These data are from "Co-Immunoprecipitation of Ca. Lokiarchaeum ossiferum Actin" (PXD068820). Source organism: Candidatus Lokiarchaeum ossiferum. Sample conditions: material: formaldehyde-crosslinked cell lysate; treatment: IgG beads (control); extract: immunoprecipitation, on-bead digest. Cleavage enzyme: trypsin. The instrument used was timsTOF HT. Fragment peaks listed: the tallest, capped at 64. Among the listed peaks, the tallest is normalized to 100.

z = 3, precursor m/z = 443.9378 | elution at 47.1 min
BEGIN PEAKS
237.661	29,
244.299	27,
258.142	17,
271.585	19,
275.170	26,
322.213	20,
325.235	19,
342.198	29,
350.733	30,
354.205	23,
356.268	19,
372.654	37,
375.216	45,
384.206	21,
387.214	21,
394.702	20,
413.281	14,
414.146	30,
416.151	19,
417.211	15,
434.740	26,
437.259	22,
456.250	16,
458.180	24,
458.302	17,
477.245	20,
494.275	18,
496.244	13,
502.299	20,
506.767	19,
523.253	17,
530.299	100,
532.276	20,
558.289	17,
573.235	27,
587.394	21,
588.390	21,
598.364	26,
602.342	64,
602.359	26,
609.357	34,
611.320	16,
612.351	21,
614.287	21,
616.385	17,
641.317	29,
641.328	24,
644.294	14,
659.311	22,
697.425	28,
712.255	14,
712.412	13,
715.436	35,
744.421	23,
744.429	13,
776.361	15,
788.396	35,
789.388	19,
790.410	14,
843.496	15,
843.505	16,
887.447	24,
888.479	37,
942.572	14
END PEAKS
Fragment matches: 275.17 y2 +QK, 602.36 y5 +DLV, 715.44 y6 +I, 502.30 b4, 843.50 b7 +LID, 258.14 y2-NH3, 697.43 y6-H2O, 322.21 b3-NH3, 598.36 b5-NH3
Peptide call: LKPYLIDLVQK
Match confidence: 0.90
Formula: C64H108N14O16
Calculated mass: 1328.8068 Da
Mass error: -11.4 ppm
Matched intensity: 14%
Bond coverage: 5 of 10
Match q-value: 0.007
Protein: Acetate--CoA ligase [ADP-forming] II subunit alpha (NEF87_005013, A0ABY6HYW5)
Order not shown by the fragments: L1-Y4, L8-V9, Q10-K11